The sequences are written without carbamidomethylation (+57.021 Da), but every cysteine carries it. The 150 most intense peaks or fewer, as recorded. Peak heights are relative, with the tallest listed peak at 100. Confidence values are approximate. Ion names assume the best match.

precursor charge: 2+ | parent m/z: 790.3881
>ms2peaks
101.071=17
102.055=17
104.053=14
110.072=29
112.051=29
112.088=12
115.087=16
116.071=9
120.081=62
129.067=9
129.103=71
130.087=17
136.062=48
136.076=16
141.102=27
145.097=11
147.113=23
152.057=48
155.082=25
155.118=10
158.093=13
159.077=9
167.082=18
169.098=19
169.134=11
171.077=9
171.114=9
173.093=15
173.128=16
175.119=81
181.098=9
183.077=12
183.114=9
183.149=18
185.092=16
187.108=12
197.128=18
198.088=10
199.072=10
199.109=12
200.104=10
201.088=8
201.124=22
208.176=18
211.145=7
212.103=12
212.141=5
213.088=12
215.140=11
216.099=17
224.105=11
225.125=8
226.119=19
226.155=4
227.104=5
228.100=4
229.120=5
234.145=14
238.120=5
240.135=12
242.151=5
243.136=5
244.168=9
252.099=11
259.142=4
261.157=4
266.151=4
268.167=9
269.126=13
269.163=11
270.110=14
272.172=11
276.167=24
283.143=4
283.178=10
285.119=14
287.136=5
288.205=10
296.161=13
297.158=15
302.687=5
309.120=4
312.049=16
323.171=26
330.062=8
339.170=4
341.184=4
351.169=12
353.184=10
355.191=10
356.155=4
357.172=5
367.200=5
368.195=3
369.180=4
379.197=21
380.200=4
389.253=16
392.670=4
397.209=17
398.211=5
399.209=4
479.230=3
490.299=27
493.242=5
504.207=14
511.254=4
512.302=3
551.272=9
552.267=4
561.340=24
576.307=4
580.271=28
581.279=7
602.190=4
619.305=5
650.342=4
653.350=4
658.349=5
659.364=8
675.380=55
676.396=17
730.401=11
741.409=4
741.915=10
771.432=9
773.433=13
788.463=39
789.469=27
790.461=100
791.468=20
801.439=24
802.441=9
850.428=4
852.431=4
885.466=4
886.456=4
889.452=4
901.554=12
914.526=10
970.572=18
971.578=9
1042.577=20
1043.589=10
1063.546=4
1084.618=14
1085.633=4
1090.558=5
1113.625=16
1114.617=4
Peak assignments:
102.06,a1
110.07,immonium H
112.09,immonium R-NH3
136.08,immonium Y
158.09,y1-NH3
173.09,a2
175.12,y1
183.08,b2-H2O
201.09,b2
270.11,b3-H3PO4
288.21,y2
369.18,b4-H3PO4
659.36,y5
730.40,y6
741.41,p-H3PO4++
801.44,y7
802.44,y7 isotope
914.53,y8
1042.58,y10
1043.59,y10 isotope
1113.63,y11
Interpretation: EAS(+79.97)VAGAIAAAHYIR
P(correct): 0.99
Next best: none
Calculated mass: 1578.7556 Da; Error: +3.9 ppm; Explained intensity: 16%; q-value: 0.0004; Source protein: Fructose-bisphosphate aldolase (fba, P53444); Protein positions: 83-97; Observed mass: 1578.762 Da; Order taken from the database: E1-A2, S3-V4, G6-A7, A11-Y13

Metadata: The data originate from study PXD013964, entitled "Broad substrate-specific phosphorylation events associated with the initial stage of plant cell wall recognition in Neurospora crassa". The biological material was derived from Neurospora crassa. Sample conditions: strain: FGSC 2489; genotype: wild type; medium: Vogel's salts, pre-grown on 2% sucrose; treatment: D-glucose; dose: 2 mM; time: 2 minute; extract: IMAC phosphopeptide enrichment. enzyme=trypsin. Data acquired on Q Exactive.